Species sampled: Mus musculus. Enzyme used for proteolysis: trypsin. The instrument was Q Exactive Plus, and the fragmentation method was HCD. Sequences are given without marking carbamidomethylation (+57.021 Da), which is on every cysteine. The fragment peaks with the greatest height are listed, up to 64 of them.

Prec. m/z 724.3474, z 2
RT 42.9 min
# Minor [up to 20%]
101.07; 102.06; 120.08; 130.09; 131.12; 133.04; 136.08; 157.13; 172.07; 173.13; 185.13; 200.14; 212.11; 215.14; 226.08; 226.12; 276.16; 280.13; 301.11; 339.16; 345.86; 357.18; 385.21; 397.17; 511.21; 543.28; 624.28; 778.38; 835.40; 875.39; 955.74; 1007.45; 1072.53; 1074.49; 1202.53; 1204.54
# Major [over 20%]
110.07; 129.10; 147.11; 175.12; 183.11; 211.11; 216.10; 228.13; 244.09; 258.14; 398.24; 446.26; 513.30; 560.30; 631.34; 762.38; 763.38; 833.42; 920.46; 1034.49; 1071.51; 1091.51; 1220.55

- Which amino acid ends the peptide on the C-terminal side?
  Lysine [K].

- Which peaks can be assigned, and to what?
  102.06 immonium E
129.10 y1-18
130.09 y1-17
147.11 y1
172.07 int. GN
200.14 a2
211.11 b2-17
216.10 int. NE-28
226.08 int. NE-18
228.13 b2
244.09 int. NE
258.14 y2-18
276.16 y2
301.11 int. NEG
357.18 b3
397.17 b4-17
446.26 y4
511.21 b5-17
543.28 y5-17
560.30 y5
631.34 y6
762.38 y7
833.42 y8
920.46 y9
1034.49 y10
1074.49 y11-17
1091.51 y11
1202.53 y12-18
1220.55 y12

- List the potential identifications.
  LNEGNSAMANGIEK (0.99)

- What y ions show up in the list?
  y1, y2, y4, y5, y6, y7, y8, y9, y10, y11 and y12.

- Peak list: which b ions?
  b2 and b3.

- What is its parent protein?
  Septin-9 (Septin9, Q80UG5), residues 563 to 576.

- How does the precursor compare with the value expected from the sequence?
  The deviation from the calculated m/z of 724.3459 is +2.0 ppm.